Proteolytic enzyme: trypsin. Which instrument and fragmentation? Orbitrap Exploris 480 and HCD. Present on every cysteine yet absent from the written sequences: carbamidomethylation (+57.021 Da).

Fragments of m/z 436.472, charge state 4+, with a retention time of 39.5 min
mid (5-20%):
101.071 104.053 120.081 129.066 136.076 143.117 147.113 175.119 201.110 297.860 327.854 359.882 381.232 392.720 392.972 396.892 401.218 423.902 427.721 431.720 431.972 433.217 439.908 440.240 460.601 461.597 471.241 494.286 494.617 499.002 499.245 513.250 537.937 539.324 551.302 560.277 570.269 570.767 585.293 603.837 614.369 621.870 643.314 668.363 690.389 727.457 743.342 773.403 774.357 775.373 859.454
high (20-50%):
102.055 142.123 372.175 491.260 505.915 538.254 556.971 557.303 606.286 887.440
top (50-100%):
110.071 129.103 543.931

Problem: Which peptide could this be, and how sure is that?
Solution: INTDRGVMIHDSQTR (99%)

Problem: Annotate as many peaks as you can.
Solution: {"Q immonium": 101.071, "M immonium": 104.053, "H immonium": 110.071, "y1": 175.119, "y6^2+": 372.175, "precursor-H2O^4+": 431.972, "y4": 491.260, "y13^3+": 505.915, "y14^3+": 543.931, "y5": 606.286, "y6": 743.342, "b8": 887.440}

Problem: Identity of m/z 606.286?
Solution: Ion: y5. m/z: 606.286. Corresponds to the last 5 residues (DSQTR), charge 1+.

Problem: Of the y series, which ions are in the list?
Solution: y1, y4, y5, y6, y13 and y14.

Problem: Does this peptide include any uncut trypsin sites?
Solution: 1, after R5.